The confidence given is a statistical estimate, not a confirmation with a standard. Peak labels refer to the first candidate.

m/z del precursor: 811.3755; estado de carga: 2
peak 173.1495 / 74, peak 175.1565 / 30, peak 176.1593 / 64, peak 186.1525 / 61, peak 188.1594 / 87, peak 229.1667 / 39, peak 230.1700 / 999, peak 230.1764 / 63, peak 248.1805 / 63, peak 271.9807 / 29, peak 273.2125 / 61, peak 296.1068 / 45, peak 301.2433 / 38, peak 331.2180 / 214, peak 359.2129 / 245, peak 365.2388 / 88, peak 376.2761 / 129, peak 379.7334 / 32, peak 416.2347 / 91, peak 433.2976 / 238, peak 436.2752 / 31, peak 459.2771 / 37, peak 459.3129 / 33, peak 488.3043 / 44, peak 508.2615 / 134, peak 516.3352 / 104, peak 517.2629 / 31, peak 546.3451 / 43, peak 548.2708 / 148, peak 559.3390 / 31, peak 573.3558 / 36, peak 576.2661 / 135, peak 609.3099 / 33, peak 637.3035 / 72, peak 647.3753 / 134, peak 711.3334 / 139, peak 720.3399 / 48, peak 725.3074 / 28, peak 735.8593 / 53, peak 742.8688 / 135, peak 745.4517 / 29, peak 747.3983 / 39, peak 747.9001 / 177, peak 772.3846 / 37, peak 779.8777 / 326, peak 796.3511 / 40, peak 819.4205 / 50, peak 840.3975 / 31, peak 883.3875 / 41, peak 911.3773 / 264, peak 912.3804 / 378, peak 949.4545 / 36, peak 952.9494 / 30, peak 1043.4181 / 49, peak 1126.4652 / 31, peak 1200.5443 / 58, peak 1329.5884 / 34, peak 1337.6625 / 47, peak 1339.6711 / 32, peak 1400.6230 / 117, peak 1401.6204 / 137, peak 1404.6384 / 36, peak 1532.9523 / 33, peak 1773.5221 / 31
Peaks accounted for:
376.2761	y1
433.2976	y2
359.2129	b1
416.2347	b2
576.2661	b3
796.3511	b5
911.3773	b6
647.3753	y4-CH4SO
819.4205	y6-CH4SO
331.2180	a1
548.2708	a3
883.3875	a6
230.1700	tag ion
Call: [+229.1629]-EGC[+57.0215]YGDM[+15.9949]MGK[+229.1629]
Confidence in the match: low, 55%
Lower-ranked matches: [+229.1629]-EGC[+57.0215]YGDMM[+15.9949]GK[+229.1629] - low, 45%
Protein: Versican core protein (Fragments) (Vcan, Q9ERB4)
Position in protein: 215-224
Measured neutral mass: 1620.736 Da

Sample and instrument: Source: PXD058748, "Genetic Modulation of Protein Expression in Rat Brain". The origin of the sample is Rattus norvegicus. Sample conditions: material: whole brain. The protease here was trypsin. The peptide ions were fragmented by HCD; the mass spectrometer was Orbitrap Fusion.